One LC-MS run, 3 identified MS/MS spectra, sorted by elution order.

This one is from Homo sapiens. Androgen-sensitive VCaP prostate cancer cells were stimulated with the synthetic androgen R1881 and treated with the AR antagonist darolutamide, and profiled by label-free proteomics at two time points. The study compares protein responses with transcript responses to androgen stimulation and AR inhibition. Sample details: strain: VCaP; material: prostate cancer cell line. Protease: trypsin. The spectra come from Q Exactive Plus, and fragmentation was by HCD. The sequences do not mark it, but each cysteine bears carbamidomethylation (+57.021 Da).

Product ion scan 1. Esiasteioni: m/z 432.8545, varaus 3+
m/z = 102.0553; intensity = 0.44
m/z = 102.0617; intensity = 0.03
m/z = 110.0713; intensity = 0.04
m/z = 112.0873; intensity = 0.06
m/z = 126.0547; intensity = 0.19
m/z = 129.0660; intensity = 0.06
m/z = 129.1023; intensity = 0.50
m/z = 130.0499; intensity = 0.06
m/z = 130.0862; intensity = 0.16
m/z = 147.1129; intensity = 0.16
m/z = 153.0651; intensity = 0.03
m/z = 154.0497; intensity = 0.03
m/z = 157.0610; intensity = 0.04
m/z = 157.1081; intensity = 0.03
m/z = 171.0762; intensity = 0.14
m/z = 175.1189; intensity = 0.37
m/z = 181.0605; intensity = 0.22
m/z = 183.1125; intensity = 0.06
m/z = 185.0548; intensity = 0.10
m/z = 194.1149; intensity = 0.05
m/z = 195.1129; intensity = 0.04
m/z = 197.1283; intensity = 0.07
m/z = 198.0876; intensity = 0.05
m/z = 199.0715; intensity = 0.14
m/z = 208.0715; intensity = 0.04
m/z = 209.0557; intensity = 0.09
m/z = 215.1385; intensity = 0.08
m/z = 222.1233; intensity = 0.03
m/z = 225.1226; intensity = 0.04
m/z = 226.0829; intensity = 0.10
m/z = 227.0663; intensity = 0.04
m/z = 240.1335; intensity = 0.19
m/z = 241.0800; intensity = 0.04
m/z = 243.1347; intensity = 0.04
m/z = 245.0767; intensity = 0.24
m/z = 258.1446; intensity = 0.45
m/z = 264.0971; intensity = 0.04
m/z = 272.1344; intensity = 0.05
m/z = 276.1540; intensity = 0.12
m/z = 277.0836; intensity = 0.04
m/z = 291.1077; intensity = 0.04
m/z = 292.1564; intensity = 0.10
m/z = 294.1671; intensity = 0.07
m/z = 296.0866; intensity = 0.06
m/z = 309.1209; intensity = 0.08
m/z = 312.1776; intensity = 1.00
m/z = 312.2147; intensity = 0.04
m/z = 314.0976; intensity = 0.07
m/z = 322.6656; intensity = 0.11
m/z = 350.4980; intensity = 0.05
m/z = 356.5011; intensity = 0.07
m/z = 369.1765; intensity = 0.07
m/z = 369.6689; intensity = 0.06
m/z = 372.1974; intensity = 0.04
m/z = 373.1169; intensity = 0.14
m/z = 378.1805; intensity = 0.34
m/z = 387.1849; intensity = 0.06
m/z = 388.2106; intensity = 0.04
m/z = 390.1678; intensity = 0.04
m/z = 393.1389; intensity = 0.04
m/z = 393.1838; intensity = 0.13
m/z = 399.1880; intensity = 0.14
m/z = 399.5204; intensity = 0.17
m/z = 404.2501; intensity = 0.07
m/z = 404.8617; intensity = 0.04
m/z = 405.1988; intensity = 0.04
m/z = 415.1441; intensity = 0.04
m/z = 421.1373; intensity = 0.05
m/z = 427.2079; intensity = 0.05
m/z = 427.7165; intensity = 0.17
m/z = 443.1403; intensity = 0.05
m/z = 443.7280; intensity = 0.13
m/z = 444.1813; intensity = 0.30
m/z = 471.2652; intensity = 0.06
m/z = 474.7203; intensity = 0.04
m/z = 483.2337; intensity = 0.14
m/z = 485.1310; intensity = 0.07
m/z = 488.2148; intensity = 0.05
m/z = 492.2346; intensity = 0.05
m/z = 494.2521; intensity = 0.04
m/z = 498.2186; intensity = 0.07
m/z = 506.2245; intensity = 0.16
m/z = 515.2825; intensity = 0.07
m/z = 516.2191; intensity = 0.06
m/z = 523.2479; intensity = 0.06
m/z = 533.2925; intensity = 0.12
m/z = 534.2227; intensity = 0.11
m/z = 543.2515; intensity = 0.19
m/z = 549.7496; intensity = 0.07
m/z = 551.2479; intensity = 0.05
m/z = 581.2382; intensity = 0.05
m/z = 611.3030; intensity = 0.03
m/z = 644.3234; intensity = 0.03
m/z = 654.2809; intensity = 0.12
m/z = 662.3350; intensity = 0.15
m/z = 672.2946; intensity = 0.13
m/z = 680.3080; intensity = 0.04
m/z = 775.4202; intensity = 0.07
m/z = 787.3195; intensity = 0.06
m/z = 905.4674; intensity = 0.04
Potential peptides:
  [Gln->pyro-Glu]-QSDEVGDRDHR: 0.90
Backbone bonds with an ion: 8 of 10
Annotation:
  102.0553 imm(E)
  110.0713 imm(H)
  112.0873 imm(R-NH3)
  157.1081 y1-H2O
  171.0762 a2
  175.1189 y1
  181.0605 b2-H2O
  199.0715 b2
  292.1564 y4²⁺
  294.1671 y2-H2O
  296.0866 b3-H2O
  312.1776 y2
  314.0976 b3
  369.1765 y6-H2O²⁺
  369.6689 y6-NH3²⁺
  378.1805 y6²⁺
  415.1441 a4
  427.2079 y3
  427.7165 y7²⁺
  443.1403 b4
  444.1813 int. GDRD
  483.2337 y8-H2O²⁺
  492.2346 y8²⁺
  549.7496 y9²⁺
Likely also present: ENM[Oxidation]ELEEKEK (3+, m/z 432.20): y1 147.1129, y2 276.1540, y3 404.2501, y4 533.2925, y5 662.3350, y6 775.4202

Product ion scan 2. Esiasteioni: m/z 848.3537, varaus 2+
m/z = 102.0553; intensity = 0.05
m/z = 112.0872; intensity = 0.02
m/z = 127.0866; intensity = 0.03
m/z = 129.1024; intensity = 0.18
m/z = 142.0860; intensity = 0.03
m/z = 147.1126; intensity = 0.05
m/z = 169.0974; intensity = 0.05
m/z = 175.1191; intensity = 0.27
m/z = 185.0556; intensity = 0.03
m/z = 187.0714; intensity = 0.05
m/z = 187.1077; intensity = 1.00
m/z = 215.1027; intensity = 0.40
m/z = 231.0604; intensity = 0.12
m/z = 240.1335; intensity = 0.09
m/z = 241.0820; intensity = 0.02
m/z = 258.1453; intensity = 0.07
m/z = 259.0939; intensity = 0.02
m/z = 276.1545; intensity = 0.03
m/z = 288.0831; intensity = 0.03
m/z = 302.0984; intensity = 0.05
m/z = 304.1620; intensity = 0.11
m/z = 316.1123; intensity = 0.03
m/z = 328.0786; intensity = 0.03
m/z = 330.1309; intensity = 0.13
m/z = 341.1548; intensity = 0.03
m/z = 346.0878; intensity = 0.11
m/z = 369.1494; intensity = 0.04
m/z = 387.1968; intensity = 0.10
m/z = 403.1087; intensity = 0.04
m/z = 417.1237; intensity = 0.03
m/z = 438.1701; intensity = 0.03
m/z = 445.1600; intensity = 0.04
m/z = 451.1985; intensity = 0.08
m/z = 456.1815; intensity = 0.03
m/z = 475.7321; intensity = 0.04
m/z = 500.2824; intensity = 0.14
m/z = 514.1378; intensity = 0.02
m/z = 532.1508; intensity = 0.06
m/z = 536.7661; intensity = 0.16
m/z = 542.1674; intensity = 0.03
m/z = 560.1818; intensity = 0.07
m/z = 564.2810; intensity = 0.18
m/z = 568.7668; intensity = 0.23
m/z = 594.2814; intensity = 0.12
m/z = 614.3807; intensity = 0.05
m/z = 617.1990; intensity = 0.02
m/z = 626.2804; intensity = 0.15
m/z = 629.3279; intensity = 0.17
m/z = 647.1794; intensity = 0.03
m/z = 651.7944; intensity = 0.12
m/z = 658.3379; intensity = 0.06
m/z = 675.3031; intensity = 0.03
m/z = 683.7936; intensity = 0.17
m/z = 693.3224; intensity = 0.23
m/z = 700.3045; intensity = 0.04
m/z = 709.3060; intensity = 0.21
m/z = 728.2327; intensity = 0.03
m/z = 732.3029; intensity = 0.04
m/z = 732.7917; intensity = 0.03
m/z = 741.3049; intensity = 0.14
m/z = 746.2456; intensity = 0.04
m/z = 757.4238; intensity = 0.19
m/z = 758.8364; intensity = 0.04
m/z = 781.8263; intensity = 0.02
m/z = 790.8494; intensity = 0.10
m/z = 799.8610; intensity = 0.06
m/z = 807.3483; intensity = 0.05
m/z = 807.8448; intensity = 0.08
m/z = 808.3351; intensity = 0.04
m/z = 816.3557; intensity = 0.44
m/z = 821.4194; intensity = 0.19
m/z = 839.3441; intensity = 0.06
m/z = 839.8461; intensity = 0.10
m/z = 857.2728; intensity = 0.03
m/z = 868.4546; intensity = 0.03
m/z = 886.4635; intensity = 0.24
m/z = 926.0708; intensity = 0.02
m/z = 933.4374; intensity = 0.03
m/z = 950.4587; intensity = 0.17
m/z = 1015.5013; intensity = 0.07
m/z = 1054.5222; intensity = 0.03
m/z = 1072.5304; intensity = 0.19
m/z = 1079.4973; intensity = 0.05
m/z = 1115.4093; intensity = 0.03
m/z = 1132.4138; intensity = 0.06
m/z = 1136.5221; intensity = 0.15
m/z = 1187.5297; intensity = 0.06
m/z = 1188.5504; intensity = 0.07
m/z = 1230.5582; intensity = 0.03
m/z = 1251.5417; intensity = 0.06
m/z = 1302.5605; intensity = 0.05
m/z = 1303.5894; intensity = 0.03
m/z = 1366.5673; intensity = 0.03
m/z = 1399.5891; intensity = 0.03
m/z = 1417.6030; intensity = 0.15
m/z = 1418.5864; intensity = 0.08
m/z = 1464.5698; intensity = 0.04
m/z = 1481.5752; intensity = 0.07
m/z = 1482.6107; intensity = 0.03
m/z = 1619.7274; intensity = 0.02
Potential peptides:
  DVDDDGEEKELM[Oxidation]ER: 0.99
Backbone bonds with an ion: 13 of 13
Annotation:
  102.0553 imm(E)
  112.0872 imm(R-NH3)
  175.1191 y1
  187.0714 int. GE
  187.1077 a2
  215.1027 b2
  231.0604 int. DD
  240.1335 int. EK-H2O
  241.0820 int. EE-H2O
  258.1453 int. EK
  259.0939 int. EE
  288.0831 int. DDG
  302.0984 int. DGE
  304.1620 y2
  316.1123 int. GEE
  330.1309 b3
  346.0878 int. DDD
  387.1968 y3-CH4SO
  403.1087 int. DDDG
  417.1237 int. DDGE
  445.1600 b4
  451.1985 y3
  475.7321 y7²⁺
  500.2824 y4-CH4SO
  536.7661 y9-CH4SO²⁺
  542.1674 b5-H2O
  560.1818 b5
  564.2810 y4
  568.7668 y9²⁺
  594.2814 y10-CH4SO²⁺
  617.1990 b6
  626.2804 y10²⁺
  629.3279 y5-CH4SO
  651.7944 y11-CH4SO²⁺
  675.3031 y5-H2O
  683.7936 y11²⁺
  693.3224 y5
  709.3060 y12-CH4SO²⁺
  728.2327 b7-H2O
  732.3029 y12-H2O²⁺
  732.7917 y12-NH3²⁺
  741.3049 y12²⁺
  746.2456 b7
  757.4238 y6-CH4SO
  758.8364 y13-CH4SO²⁺
  781.8263 y13-H2O²⁺
  790.8494 y13²⁺
  816.3557 precursor-CH4SO²⁺
  821.4194 y6
  839.3441 precursor-H2O²⁺
  839.8461 precursor-NH3²⁺
  857.2728 b8-H2O
  886.4635 y7-CH4SO
  933.4374 y7-NH3
  950.4587 y7
  1015.5013 y8-CH4SO
  1072.5304 y9-CH4SO
  1079.4973 y8
  1115.4093 b10-NH3
  1132.4138 b10
  1136.5221 y9
  1251.5417 y10
  1366.5673 y11
  1417.6030 y12-CH4SO
  1464.5698 y12-NH3

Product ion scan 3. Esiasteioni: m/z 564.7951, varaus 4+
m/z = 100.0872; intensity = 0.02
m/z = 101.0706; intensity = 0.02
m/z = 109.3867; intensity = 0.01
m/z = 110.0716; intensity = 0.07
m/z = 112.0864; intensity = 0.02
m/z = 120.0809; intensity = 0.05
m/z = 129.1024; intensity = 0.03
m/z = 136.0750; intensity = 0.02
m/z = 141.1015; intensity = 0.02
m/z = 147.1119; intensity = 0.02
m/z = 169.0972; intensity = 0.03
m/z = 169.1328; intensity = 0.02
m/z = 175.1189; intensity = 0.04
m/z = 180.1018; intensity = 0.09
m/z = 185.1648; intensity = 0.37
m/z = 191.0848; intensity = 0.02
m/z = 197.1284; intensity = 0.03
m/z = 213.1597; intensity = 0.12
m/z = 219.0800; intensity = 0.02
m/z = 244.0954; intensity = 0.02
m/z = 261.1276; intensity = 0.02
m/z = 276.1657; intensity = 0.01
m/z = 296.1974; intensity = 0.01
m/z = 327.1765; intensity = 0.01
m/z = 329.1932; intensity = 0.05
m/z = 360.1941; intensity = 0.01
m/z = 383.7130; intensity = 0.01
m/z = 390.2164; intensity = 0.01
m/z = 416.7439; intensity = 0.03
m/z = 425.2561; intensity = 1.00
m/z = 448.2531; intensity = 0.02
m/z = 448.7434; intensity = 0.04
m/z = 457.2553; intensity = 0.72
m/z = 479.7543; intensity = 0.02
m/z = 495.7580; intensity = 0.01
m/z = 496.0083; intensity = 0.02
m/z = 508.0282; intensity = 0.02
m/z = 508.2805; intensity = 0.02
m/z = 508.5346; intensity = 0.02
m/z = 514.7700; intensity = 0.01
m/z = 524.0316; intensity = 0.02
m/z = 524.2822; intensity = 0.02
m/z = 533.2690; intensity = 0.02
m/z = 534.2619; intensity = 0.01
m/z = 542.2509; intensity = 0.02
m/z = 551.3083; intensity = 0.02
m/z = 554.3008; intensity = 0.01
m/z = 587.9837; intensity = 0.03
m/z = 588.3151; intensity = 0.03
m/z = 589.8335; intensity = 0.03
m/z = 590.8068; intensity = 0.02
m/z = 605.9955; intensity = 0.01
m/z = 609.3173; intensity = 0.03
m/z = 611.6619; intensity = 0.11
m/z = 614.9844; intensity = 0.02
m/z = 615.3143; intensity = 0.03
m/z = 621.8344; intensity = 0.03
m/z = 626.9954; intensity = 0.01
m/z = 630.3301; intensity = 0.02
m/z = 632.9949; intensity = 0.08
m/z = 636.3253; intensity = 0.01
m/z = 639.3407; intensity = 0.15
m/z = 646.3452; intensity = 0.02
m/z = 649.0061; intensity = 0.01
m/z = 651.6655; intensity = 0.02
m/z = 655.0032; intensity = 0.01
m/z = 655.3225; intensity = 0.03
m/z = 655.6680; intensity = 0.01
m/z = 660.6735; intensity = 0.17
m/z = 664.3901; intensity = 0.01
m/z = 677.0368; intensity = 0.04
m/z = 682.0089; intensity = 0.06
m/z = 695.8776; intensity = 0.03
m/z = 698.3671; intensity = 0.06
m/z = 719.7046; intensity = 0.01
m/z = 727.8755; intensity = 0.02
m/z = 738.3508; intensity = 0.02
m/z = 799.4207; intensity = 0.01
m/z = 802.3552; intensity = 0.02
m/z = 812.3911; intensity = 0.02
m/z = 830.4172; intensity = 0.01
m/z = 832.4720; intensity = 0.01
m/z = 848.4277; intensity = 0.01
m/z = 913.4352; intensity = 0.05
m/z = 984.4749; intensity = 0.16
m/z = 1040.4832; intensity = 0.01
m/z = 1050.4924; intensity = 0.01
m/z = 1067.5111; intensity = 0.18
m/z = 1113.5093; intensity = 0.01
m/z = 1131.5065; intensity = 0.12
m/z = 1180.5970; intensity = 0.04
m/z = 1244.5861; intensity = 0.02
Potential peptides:
  VLM[Oxidation]ATNRPDTLDPALM[Oxidation]RPGR: 0.99
Backbone bonds with an ion: 10 of 19
Annotation:
  112.0864 imm(R-NH3)
  175.1189 y1
  185.1648 a2
  213.1597 b2
  296.1974 b3-CH4SO
  329.1932 y3
  360.1941 b3
  425.2561 y8-CH4SO²⁺
  448.7434 y8-NH3²⁺
  457.2553 y8²⁺
  514.7700 y9²⁺
  589.8335 y11-CH4SO²⁺
  609.3173 y16³⁺
  621.8344 y11²⁺
  632.9949 y17³⁺
  682.0089 y18³⁺
  695.8776 y13-CH4SO²⁺
  719.7046 y19³⁺
  727.8755 y13²⁺
  799.4207 y7-NH3